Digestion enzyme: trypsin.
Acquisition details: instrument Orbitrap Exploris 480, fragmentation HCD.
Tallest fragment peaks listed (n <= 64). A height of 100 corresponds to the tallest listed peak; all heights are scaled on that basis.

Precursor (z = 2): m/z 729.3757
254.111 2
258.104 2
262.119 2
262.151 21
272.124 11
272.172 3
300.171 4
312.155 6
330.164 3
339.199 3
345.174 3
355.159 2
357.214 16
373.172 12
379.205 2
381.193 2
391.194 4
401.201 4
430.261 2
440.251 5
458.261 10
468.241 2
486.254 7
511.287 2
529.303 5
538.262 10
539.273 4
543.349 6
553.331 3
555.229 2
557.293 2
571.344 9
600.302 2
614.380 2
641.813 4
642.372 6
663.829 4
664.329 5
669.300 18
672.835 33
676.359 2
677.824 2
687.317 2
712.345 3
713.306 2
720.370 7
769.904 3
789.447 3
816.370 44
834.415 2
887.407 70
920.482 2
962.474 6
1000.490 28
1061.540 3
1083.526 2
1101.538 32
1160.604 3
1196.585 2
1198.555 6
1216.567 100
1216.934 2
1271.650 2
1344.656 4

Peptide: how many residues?
Residue count: 12.

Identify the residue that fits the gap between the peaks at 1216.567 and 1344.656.
Taking the difference yields 128.089, in agreement with lysine (K), residue mass 128.095.

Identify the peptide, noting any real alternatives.
1. IKDTLAFMFESR: very strong

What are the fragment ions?
ion	m/z
y2	262.151
DTL-H2O internal	312.155
DTL internal	330.164
b3-H2O	339.199
KDT internal	345.174
b3	357.214
y3	391.194
DTLA internal	401.201
b4-H2O	440.251
b4	458.261
y4	538.262
a5	543.349
b5-H2O	553.331
FMFE internal	555.229
b5	571.344
y11-H2O 2+	663.829
y11-H2O 2+ iso1	664.329
y5	669.300
y11 2+	672.835
parent-H2O 2+	720.370
b7	789.447
y6	816.370
y7	887.407
b8	920.482
y8	1000.490
y9-H2O	1083.526
y9	1101.538
y10-H2O	1198.555
y10	1216.567
y11	1344.656